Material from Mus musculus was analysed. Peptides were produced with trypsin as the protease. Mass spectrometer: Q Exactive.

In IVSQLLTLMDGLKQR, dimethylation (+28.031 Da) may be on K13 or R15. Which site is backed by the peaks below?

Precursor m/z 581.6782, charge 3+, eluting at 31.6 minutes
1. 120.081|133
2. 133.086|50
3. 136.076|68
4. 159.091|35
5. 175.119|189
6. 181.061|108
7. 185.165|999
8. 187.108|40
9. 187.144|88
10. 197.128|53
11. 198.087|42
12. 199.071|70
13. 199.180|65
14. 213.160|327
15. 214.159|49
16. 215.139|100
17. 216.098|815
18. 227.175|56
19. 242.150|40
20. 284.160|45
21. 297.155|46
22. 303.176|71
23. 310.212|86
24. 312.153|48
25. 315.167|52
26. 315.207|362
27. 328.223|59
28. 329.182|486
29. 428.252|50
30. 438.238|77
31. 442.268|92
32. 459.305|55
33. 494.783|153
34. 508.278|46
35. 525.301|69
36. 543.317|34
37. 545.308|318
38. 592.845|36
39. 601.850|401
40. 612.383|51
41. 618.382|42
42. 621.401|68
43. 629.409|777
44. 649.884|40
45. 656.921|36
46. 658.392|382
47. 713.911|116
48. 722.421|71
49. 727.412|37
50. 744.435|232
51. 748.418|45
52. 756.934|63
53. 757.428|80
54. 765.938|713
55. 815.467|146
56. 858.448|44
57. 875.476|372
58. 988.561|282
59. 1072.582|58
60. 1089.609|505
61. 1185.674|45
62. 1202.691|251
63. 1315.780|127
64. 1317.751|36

The residue carrying it is K13: IVSQLLTLMDGLK(me2)QR. With the modification on K13 there is a fit to y1 at 175.119 and y2 at 303.176; with it on R15 there is not.

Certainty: 90%
Fragment matches: 185.165 = a2 | 216.098 = int. SQ | 629.409 = y5 | 765.938 = y13²⁺ | 1089.609 = y9 | 329.182 = int. SQL | 601.850 = y10²⁺ | 658.392 = y11²⁺ | 875.476 = y7 | 315.207 = y5²⁺ | 213.160 = b2 | 545.308 = y9²⁺ | 988.561 = y8 | 1202.691 = y10 | 744.435 = y6 | 175.119 = y1 | 494.783 = y8²⁺ | 815.467 = y14²⁺ | 1315.780 = y11 | 713.911 = y12-NH3²⁺ | 215.139 = int. LT | 442.268 = int. SQLL | 187.144 = int. LT-CO | 310.212 = int. LLT-H2O | 757.428 = y13-NH3²⁺ | 438.238 = y7²⁺ | 722.421 = y12²⁺ | 303.176 = y2 | 199.180 = int. LL-CO | 756.934 = y13-H2O²⁺ | 328.223 = int. LLT | 1072.582 = y9-NH3 | 227.175 = int. LL | 459.305 = y3 | 197.128 = int. LT-H2O | 315.167 = int. VSQ | 612.383 = y5-NH3 | 428.252 = b4 | 297.155 = int. VSQ-H2O | 1185.674 = y10-NH3 | 858.448 = y7-NH3 | 198.087 = int. SQ-H2O | 649.884 = y11-NH3²⁺ | 187.108 = int. VS | 242.150 = int. QL | 727.412 = y6-NH3 | 592.845 = y10-H2O²⁺